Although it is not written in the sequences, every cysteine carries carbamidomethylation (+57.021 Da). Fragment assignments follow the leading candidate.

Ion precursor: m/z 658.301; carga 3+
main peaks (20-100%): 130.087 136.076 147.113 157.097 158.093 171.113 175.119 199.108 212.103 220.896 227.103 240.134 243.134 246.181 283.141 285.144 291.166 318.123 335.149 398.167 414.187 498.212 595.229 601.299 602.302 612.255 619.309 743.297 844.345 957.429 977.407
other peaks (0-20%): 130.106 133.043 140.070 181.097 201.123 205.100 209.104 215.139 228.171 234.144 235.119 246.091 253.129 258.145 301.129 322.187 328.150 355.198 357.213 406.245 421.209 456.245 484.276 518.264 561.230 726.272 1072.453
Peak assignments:
133.043	immonium C(cam)
136.076	immonium Y
158.093	y1-NH3
171.113	a2
175.119	y1
181.097	b2-H2O
199.108	b2
212.103	internal PN
215.139	internal LT
227.103	internal PE
240.134	internal EK-H2O
246.091	internal MN
258.145	internal EK
283.141	internal PNA
318.123	y2-NH3
328.150	b3
335.149	y2
355.198	internal PEK
398.167	internal PNAD
421.209	internal EKY
456.245	b4
498.212	y3
518.264	internal PEKY
595.229	y4-NH3
601.299	b5-H2O
612.255	y4
619.309	b5
726.272	y5-NH3
743.297	y5
844.345	y6
957.429	y7
1072.453	y8
Best match: TPEKYPNADLTMNYCR
Certainty: 99%
PTMs: only the fixed ones
Elemental formula: C84H129N23O28S2
Calculated monoisotopic mass: 1971.8819 Da
Species: Equus caballus
Measured neutral mass: 1971.881 Da

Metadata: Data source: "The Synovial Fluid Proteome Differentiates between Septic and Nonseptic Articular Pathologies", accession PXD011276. Origin (species): Equus caballus. Recorded for this sample: material: synovial fluid; health: osteochondrosis; extract: ProteoMiner low-abundance protein enrichment, on-bead tryptic digest. Digested with trypsin. Measurements were performed with Q Exactive as the instrument.